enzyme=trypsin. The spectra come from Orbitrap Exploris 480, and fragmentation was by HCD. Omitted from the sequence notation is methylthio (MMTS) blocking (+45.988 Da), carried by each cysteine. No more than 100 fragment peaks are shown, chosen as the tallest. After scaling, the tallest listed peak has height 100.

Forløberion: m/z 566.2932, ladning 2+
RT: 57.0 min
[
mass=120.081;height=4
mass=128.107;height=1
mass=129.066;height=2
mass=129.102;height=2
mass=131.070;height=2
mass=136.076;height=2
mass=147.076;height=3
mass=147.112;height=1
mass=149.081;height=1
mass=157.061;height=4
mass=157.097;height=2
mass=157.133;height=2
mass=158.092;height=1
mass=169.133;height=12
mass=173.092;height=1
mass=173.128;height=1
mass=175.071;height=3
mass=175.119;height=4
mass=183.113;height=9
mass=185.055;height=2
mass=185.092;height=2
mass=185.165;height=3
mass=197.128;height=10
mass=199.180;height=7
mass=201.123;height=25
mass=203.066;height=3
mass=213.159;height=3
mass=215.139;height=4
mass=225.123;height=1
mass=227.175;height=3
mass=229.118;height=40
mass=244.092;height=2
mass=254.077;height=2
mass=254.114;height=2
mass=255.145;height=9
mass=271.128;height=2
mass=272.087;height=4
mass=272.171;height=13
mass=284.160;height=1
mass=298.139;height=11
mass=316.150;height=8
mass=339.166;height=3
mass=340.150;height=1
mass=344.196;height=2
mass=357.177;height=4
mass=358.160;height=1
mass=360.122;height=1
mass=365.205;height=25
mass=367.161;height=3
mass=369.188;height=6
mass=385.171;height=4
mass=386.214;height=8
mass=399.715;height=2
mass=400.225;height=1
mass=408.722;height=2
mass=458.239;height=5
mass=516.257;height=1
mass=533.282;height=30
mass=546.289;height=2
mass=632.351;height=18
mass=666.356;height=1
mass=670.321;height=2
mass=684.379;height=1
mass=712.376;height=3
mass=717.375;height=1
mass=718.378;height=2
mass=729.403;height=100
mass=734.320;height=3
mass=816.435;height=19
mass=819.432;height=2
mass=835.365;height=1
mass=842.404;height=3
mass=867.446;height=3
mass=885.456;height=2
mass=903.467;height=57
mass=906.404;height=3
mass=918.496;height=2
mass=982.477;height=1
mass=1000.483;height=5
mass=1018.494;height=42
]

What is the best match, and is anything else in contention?
1. IDSSPVFNPR - 0.99

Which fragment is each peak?
mz,ion
120.081,imm. F
147.076,internal-SS-CO
157.061,internal-SS-H2O
157.097,internal-SP-CO
158.092,y(1)-NH3
169.133,internal-PV-CO
175.071,internal-SS
175.119,y(1)
185.055,internal-DS-H2O
185.092,internal-SP
197.128,internal-PV
201.123,a(2)
203.066,internal-DS
229.118,b(2)
255.145,y(2)-NH3
272.171,y(2)
284.160,internal-SPV
298.139,b(3)-H2O
316.150,b(3)
344.196,internal-PVF
365.205,y(6)++
369.188,y(3)-NH3
385.171,b(4)-H2O
386.214,y(3)
399.715,y(7)-H2O++
408.722,y(7)++
458.239,internal-PVFN
516.257,y(4)-NH3
533.282,y(4)
632.351,y(5)
712.376,y(6)-NH3
729.403,y(6)
816.435,y(7)
842.404,b(8)-H2O
885.456,y(8)-H2O
903.467,y(8)
1000.483,y(9)-H2O
1018.494,y(9)

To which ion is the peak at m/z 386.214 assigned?
m/z 386.214 is due to y(3), that is, the last 3 residues (NPR), charge 1+.

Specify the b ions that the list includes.
b2 and b3.

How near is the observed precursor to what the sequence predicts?
Since the calculated m/z is 566.2933, the error works out to -0.2 ppm.

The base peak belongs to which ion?
At m/z 729.403 the ion is y(6), which denotes the last 6 residues (PVFNPR), charge 1+.